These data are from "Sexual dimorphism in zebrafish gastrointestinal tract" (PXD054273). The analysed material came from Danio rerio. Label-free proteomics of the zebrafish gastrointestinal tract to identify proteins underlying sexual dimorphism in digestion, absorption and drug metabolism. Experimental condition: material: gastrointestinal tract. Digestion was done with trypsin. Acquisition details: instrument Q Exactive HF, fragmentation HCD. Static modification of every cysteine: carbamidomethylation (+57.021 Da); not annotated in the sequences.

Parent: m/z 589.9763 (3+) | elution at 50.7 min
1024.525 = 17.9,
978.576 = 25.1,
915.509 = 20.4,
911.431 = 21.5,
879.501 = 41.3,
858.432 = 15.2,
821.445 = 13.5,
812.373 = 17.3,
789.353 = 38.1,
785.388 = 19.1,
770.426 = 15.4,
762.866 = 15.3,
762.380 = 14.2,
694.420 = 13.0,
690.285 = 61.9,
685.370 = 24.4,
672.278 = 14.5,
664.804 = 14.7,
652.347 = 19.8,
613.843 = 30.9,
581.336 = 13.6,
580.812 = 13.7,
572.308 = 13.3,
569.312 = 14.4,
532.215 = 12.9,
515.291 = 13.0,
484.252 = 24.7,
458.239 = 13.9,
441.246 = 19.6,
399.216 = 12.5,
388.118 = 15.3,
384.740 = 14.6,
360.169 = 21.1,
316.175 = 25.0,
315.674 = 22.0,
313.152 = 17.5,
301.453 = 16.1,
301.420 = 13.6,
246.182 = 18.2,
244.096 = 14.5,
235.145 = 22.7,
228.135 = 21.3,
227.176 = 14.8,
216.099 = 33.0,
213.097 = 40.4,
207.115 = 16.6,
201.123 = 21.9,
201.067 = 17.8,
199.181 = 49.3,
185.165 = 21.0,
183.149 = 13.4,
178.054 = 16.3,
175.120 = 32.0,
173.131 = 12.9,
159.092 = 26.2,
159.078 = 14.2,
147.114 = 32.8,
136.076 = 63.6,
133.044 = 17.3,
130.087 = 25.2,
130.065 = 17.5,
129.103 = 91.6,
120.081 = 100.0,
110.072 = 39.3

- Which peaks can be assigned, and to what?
  m/z 129.103: y1-18
m/z 130.087: y1-17
m/z 133.044: imm. C(cam)
m/z 136.076: imm. Y
m/z 147.114: y1
m/z 199.181: a2
m/z 227.176: b2
m/z 569.312: y9^2+
m/z 652.347: y5
m/z 762.380: y12-18^2+
m/z 762.866: y12-17^2+
m/z 812.373: y6
m/z 911.431: y7
m/z 1024.525: y8

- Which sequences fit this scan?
  1. LLQEM[+15.9949]ILVCDAYRK (99%)

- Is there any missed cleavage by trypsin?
  Missed sites: 1, after R13.

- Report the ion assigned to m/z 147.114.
  Ion y1 is the peak at m/z 147.114: the last residue (K), charge 1+.

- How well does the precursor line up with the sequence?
  Theory gives m/z 589.9759; the error is then +0.7 ppm.